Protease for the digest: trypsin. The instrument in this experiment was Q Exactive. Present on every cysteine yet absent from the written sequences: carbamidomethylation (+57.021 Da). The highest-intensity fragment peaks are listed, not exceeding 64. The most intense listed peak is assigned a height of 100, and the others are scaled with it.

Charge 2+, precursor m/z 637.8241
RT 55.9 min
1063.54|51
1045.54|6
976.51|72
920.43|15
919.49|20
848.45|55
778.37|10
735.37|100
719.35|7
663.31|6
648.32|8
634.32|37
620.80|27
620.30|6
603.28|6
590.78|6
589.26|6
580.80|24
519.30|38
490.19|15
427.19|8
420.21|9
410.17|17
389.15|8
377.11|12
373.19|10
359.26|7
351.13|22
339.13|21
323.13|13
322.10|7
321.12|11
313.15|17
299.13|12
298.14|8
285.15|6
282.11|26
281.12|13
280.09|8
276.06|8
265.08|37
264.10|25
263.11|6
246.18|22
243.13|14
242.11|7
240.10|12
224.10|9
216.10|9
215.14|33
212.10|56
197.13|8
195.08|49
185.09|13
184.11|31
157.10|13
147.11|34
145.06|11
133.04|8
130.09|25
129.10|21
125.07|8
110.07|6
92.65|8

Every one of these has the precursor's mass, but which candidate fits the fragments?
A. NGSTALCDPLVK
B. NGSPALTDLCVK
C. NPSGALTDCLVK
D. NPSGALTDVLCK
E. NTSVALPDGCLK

C, which is NPSGALTDCLVK. Match counts for b and y ions: 4 for A, 9 for B, 14 for C, 12 for D and 3 for E.

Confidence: almost certain, 99%
Matched peaks: 129.10 [y1-H2O], 130.09 [y1-NH3], 133.04 [imm(C(cam))], 145.06 [int SG], 147.11 [y1], 157.10 [int PS-CO], 184.11 [a2], 185.09 [int PS], 195.08 [b2-NH3], 197.13 [int LT-H2O], 212.10 [b2], 215.14 [int LT], 216.10 [int SGA], 224.10 [int PSG-H2O], 242.11 [int PSG], 246.18 [y2], 276.06 [int DC], 281.12 [b3-H2O], 282.11 [b3-NH3], 299.13 [b3], 313.15 [int PSGA], 339.13 [b4-NH3], 359.26 [y3], 373.19 [int CLV], 377.11 [int TDC], 389.15 [int DCL], 410.17 [b5-NH3], 427.19 [b5], 490.19 [int LTDC], 519.30 [y4], 580.80 [y11^2+], 634.32 [y5], 735.37 [y6], 848.45 [y7], 919.49 [y8], 976.51 [y9], 1045.54 [y10-H2O], 1063.54 [y10]